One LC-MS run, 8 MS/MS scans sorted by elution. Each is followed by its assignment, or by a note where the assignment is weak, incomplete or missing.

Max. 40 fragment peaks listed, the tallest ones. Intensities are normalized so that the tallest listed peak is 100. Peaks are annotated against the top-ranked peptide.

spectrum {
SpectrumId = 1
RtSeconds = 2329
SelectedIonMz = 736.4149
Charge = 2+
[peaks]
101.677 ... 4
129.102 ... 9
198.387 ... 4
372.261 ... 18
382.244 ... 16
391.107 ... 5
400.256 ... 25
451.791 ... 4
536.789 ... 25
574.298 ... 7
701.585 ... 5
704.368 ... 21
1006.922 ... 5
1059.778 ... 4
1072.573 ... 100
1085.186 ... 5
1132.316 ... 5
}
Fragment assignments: no assignments
Likeliest peptide: none found

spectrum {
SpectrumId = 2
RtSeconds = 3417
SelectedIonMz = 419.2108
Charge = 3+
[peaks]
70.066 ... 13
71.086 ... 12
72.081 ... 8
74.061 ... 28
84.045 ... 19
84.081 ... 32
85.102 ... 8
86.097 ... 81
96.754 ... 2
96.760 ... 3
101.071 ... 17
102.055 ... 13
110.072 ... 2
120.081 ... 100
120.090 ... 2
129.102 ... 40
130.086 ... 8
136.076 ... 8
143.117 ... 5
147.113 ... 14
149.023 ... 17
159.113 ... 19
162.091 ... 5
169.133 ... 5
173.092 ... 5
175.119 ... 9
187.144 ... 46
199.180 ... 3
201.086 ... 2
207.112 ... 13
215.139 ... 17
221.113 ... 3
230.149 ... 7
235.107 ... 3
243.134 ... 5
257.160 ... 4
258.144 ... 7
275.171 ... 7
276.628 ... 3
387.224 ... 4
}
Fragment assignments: no assignments
Likeliest peptide: no peptide assigned

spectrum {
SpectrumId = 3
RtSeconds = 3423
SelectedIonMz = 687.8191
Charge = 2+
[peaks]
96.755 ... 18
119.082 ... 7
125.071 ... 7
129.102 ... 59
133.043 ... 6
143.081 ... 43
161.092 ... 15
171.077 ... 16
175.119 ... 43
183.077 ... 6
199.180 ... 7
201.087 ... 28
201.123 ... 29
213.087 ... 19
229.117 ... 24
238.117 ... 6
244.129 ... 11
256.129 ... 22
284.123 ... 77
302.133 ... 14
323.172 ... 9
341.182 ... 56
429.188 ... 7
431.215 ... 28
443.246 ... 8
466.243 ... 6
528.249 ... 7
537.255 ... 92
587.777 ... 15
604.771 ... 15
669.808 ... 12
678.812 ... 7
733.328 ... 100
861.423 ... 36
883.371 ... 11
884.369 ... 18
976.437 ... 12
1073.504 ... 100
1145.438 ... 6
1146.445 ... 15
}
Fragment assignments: no assignments
Likeliest peptide: not identified

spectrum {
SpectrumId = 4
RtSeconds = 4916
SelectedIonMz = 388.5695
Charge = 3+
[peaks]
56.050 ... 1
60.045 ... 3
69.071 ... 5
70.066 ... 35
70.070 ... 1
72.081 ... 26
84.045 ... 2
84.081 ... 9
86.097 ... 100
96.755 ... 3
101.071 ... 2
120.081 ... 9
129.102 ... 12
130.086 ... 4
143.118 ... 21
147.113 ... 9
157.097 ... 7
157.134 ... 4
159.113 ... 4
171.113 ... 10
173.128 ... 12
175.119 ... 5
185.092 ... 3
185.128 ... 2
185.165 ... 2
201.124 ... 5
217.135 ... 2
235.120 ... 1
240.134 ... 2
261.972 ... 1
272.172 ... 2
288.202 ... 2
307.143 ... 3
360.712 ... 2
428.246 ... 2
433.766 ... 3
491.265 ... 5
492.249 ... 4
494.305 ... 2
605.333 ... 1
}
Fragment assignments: y1 (147.113); y4 (494.305); y7^2 (433.766); b2 (201.124); y1-H2O (129.102); y1-NH3 (130.086); a2 (173.128); SP-CO internal (157.097); SP internal (185.092); PH internal (235.120); Imm-S (60.045); Imm-P (70.066); Imm-K-NH3 (84.081); Imm-L/I (86.097); Imm-F (120.081)
Likeliest peptide: ISPPFKPHIK [0.35]

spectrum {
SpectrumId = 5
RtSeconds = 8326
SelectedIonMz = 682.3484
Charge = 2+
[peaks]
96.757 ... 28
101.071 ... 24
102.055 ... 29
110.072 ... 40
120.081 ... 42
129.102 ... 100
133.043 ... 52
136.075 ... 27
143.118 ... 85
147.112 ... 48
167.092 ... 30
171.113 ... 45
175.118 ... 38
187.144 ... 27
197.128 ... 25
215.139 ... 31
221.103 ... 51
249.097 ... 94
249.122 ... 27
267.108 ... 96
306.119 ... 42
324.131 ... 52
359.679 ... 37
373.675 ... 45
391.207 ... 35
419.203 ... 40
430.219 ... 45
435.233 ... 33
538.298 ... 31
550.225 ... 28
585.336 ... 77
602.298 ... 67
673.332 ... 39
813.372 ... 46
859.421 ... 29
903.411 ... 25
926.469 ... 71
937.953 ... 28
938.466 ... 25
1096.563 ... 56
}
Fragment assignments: no assignments
Likeliest peptide: unknown

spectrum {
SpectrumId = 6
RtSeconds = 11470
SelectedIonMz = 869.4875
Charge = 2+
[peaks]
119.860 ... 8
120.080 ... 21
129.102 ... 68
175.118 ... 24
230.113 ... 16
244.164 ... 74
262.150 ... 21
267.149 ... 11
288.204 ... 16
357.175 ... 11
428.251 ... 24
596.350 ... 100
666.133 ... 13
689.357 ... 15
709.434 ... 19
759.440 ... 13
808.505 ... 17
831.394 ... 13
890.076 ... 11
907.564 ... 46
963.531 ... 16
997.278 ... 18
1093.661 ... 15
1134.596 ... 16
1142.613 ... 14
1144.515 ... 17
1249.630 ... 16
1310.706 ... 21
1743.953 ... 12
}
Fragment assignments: no assignments
Likeliest peptide: no reliable match

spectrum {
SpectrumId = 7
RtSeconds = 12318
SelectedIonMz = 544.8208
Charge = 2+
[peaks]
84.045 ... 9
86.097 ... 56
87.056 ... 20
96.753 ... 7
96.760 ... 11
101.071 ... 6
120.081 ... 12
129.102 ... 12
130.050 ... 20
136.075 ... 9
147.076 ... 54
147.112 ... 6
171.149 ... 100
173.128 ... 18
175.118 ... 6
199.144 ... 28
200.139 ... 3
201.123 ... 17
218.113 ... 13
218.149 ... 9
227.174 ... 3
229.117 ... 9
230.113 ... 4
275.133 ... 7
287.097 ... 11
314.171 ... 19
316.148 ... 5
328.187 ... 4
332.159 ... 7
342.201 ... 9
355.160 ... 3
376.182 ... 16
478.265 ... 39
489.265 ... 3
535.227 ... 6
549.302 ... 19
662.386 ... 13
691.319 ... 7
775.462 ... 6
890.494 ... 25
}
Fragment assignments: no assignments
Likeliest peptide: unassigned

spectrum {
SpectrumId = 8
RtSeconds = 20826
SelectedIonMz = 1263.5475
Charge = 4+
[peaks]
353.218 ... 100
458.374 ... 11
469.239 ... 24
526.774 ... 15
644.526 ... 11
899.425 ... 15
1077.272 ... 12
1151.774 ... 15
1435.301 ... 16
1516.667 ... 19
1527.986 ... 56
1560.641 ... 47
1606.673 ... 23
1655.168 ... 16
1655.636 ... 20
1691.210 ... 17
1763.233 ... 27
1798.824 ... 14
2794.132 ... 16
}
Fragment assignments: no assignments
Likeliest peptide: unidentified

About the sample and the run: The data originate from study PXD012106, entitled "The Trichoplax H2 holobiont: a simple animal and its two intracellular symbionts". Origin (species): Trichoplax sp. H2. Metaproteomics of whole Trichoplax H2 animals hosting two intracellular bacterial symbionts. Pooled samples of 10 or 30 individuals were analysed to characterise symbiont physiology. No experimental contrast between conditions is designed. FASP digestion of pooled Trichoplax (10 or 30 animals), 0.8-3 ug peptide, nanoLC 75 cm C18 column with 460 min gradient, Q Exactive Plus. Sample conditions: material: whole animals. Cleaved with trypsin. MS/MS fragmentation: HCD.